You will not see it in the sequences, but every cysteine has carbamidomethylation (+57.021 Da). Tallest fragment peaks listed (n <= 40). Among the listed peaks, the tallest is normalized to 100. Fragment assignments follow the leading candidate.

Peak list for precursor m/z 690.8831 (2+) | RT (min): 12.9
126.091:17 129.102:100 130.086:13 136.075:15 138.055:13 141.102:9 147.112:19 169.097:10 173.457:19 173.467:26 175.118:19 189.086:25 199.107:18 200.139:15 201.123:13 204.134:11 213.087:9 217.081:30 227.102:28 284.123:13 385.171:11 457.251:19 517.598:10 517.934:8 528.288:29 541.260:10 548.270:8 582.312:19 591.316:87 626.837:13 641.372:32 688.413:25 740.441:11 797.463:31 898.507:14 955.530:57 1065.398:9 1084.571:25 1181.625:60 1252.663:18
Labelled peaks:
141.102 a2
169.097 b2
175.118 y1
457.251 y5
528.288 y6
641.372 y7
740.441 y8
797.463 y9
898.507 y10
955.530 y11
1084.571 y12
Putative peptide: PAKEGTGVIAGGPAR (99%)
Modified residues: none | Calculated monoisotopic mass: 1379.7521 Da | Mass error: -0.3 ppm | Share of listed intensity explained: 28% | Bond coverage: 10 of 14 | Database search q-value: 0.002 | Observed mass: 1379.752 Da | Residues whose order the peaks leave open: P1-A2, G11-A14

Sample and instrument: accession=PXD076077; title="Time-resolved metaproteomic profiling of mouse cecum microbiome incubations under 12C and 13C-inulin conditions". Proteins were digested with trypsin. The measurements used Orbitrap Fusion as the mass spectrometer and HCD for fragmentation.